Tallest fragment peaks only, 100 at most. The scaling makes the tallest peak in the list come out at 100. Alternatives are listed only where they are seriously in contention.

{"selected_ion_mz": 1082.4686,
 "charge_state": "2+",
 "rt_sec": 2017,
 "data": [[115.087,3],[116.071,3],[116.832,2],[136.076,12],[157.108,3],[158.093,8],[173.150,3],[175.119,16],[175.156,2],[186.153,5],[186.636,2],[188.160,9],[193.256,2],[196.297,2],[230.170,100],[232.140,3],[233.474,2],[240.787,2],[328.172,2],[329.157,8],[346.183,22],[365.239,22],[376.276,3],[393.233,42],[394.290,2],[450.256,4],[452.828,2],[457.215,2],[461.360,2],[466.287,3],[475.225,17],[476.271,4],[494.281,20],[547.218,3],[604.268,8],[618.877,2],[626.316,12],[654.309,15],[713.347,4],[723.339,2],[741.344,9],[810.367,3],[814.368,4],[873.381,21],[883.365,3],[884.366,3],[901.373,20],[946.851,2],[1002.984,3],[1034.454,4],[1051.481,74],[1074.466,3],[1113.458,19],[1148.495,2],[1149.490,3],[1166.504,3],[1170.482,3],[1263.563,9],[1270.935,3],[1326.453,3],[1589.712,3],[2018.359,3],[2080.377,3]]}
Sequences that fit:
* [+229.1629]-YTC[+57.0215]SC[+57.0215]PN[+0.9840]GYNLEENGR [firm, 99%]
Modifications: a TMT 6/10/11-plex tag on the N-terminus, carbamidomethylation on C3, carbamidomethylation on C5 and deamidation on N7
Monoisotopic mass: 2162.9200 Da
Precursor mass error: +1.2 ppm
Explained intensity: 86%
Bonds covered: 13 of 15
Species: Mus musculus
Observed mass: 2162.923 Da
Order not fixed by the main ion series: Y9-L11
What each peak is: y(1) (175.119), y(2) (232.140), y(3) (346.183), y(4) (475.225), y(5) (604.268), y(9) (1051.481), y(10) (1166.504), y(11) (1263.563), b(1) (393.233), b(2) (494.281), b(3) (654.309), b(4) (741.344), b(5) (901.373), b(7) (1113.458), b(8) (1170.482), y(1)-H2O (157.108), y(1)-NH3 (158.093), y(3)-H2O (328.172), y(3)-NH3 (329.157), y(4)-H2O (457.215), y(7)-NH3 (814.368), y(9)-NH3 (1034.454), y(10)-H2O (1148.495), y(10)-NH3 (1149.490), b(2)-H2O (476.271), b(4)-H2O (723.339), b(5)-H2O (883.365), a(1) (365.239), a(2) (466.287), a(3) (626.316), a(4) (713.347), a(5) (873.381), internal PN[+0.9840]GYN (547.218), Imm-Y (136.076), tag ion (230.170)

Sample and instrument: Sampled organism(s): Mus musculus. Experimental condition: strain: C57BL/6 background; material: tibialis anterior muscle; health: mixed: healthy and Duchenne muscular dystrophy models; time: 80 weeks of age; multiplexed genotypes: wild type, mdx, mdx52 (3 mice each); fraction: IEF fraction 14. Protease used: trypsin. Precursors were fragmented using HCD; instrument: Q Exactive.